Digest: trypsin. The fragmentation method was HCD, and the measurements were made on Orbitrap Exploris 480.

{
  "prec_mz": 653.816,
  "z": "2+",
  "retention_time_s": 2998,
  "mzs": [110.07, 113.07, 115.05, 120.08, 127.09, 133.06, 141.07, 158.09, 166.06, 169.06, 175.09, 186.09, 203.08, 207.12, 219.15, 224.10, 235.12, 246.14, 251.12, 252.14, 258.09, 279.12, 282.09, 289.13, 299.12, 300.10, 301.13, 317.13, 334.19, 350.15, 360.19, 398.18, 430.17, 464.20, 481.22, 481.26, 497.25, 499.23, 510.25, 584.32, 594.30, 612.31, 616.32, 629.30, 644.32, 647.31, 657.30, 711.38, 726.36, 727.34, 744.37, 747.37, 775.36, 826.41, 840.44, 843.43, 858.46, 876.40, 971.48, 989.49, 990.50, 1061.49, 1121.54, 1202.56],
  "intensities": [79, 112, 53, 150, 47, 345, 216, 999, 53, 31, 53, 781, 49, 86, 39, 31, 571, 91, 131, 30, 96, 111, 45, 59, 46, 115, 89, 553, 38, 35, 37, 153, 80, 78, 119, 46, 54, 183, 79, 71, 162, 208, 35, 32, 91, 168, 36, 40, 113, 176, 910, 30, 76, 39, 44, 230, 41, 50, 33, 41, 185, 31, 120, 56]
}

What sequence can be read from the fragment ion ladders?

Precursor m/z = 653.816, charge = 2+, neutral mass = 1305.617 Da.

y series, read from the C-terminus, beginning at water plus a proton (19.018):
y1 133.06: +114.04 = N
y2 246.14: +113.08 = L/I
y4 510.25: +264.11 = possibly T + Y
y5 647.31: +137.06 = H
y6 744.37: +97.06 = P
y7 843.43: +99.06 = V
y8 990.50: +147.07 = F
y9 1121.54: +131.04 = M
Intact peptide (MH+) less the final y ion: 185.08 = possibly A + N, or G + Q

b ladder, starting at 1.007 for a proton, read from the N-terminus:
b2 186.09: +185.08 = possibly A + N, or G + Q
b3 317.13: +131.04 = M
b4 464.20: +147.07 = F
b ion 1061.49: +597.29 = an unread stretch
MH+ less water exceeds the last b ion by 227.12, corresponding to possibly A + R, or L/I + N, or Q + V

From these steps alone: <gap 185.08>MFVPH<gap 264.11>LN. Leu and Ile weigh the same, so both are written L.

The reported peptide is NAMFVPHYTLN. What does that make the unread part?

185.08 = NA (calculated 185.080)
264.11 = YT (calculated 264.111)
Peptide mass: 1305.618 Da (calculated).

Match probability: 99%
Labelled peaks: 133.06 = y1 | 246.14 = y2 | 510.25 = y4 | 647.31 = y5 | 744.37 = y6 | 843.43 = y7 | 990.50 = y8 | 1121.54 = y9 | 186.09 = b2 | 317.13 = b3 | 464.20 = b4 | 1061.49 = b9 | 115.05 = y1-H2O | 629.30 = y5-H2O | 726.36 = y6-H2O | 727.34 = y6-NH3 | 826.41 = y7-NH3 | 169.06 = b2-NH3 | 299.12 = b3-H2O | 300.10 = b3-NH3 | 158.09 = a2 | 289.13 = a3 | 175.09 = internal-AM-CO | 203.08 = internal-AM | 207.12 = internal-PH-CO | 235.12 = internal-PH | 251.12 = internal-MF-CO | 279.12 = internal-MF | 301.13 = internal-HY | 334.19 = internal-VPH | 350.15 = internal-AMF | 398.18 = internal-PHY | 481.26 = internal-FVPH | 497.25 = internal-VPHY | 499.23 = internal-PHYT | 612.31 = internal-PHYTL | 110.07 = imm. H | 120.08 = imm. F